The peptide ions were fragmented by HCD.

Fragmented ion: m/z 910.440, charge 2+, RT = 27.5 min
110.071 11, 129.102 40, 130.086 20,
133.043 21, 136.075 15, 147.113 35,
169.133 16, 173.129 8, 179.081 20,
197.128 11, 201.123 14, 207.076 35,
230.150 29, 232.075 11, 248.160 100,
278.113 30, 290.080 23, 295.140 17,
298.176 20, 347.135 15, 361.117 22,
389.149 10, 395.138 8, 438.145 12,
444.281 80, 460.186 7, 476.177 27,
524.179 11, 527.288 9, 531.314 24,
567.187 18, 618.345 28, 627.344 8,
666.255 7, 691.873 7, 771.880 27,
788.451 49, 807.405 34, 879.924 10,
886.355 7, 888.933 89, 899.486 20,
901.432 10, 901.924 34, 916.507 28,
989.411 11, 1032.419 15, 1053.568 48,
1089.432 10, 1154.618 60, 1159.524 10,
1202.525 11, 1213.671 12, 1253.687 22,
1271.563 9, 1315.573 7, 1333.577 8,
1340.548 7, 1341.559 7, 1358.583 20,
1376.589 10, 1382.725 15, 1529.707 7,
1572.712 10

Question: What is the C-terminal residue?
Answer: It is lysine (K).

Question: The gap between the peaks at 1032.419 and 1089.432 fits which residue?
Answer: Taking the difference yields 57.013, in agreement with glycine (G), residue mass 57.021.

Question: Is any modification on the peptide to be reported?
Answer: Yep: carbamylation on the N-terminus and carbamidomethylation on C3.

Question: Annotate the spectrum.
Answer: 110.071 imm H, 129.102 y1-H2O, 130.086 y1-NH3, 133.043 imm C(cam), 136.075 imm Y, 147.113 y1, 169.133 PV-CO internal, 173.129 VT-CO internal, 179.081 a1, 197.128 PV internal, 201.123 VT internal, 207.076 b1, 230.150 y2-H2O, 232.075 AC(cam) internal, 248.160 y2, 278.113 b2, 290.080 C(cam)E internal, 298.176 PVT internal, 361.117 AC(cam)E internal, 389.149 C(cam)EV internal, 438.145 b3, 444.281 y4, 460.186 AC(cam)EV internal, 527.288 y10^2, 531.314 y5, 567.187 b4, 618.345 y6, 627.344 y12^2, 666.255 b5, 691.873 y13^2, 771.880 y14^2, 788.451 y8, 807.405 y15^2, 886.355 b7-H2O, 899.486 y9-NH3, 901.432 precursor-H2O^2, 901.924 precursor-NH3^2, 916.507 y9, 1032.419 b8, 1053.568 y10, 1089.432 b9, 1154.618 y11, 1202.525 b10, 1253.687 y12, 1358.583 b12-H2O, 1376.589 b12, 1382.725 y13, 1572.712 b14

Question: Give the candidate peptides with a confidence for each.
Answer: {"(carb)-YAC(cam)EVTHQGLSSPVTK": "99%"}

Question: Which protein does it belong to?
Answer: Immunoglobulin kappa constant (IGKC, P01834), residues 85 to 100 (other genes whose proteins hold it: 1).

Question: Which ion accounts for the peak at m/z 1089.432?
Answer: Peak m/z 1089.432 -> b9: the first 9 residues (YACEVTHQG), charge 1+.